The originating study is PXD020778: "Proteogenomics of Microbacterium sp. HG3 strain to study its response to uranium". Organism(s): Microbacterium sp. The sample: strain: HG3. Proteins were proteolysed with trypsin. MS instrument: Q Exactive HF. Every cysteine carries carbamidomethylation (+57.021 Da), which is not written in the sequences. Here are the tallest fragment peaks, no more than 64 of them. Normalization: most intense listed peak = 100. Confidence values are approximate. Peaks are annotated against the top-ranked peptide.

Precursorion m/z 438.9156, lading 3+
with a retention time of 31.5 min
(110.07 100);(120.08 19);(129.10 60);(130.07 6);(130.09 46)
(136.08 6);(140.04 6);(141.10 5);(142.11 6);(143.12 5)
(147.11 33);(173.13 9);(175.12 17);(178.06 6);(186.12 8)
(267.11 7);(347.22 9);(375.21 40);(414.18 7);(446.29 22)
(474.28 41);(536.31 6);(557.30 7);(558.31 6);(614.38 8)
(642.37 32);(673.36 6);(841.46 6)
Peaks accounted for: 147.11 [y1] | 536.31 [y4] | 673.36 [y5] | 841.46 [y7] | 375.21 [b3] | 474.28 [b4] | 642.37 [b6] | 129.10 [y1-H2O] | 130.09 [y1-NH3] | 347.22 [a3] | 446.29 [a4] | 614.38 [a6] | 267.11 [int. HE] | 414.18 [int. HEF] | 110.07 [imm H] | 120.08 [imm F]
Candidates:
#1 RAFVPAHEFLK (0.99)
Formula: C63H95N17O14; Monoisotopic mass: 1313.7244 Da; Precursor error: +0.4 ppm; Explained intensity: 84%; Backbone bonds with an ion: 5 of 10; Precursor neutral mass: 1313.725 Da